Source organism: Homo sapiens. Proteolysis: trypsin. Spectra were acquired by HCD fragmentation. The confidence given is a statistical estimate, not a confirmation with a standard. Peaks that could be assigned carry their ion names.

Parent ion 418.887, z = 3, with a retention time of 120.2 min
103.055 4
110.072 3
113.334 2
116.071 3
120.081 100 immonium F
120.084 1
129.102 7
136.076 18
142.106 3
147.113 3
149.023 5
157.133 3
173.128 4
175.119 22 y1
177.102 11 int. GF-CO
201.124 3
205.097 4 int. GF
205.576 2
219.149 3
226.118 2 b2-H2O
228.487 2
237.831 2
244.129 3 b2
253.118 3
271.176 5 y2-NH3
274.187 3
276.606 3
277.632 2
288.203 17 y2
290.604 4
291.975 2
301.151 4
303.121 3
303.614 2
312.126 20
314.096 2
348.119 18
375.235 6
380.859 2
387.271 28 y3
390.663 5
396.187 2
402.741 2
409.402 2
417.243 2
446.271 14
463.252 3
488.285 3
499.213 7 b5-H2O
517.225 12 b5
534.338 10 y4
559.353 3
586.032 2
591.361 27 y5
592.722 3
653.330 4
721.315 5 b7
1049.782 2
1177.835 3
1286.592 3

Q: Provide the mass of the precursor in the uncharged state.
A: M = (m/z − 1.00728) × 3 = 1253.639 Da.

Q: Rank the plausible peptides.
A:
#1 KDSEGFGFVLR, probability 99%

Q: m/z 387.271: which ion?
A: m/z 387.271 is assigned as y3, that is, the last 3 residues (VLR), charge 1+.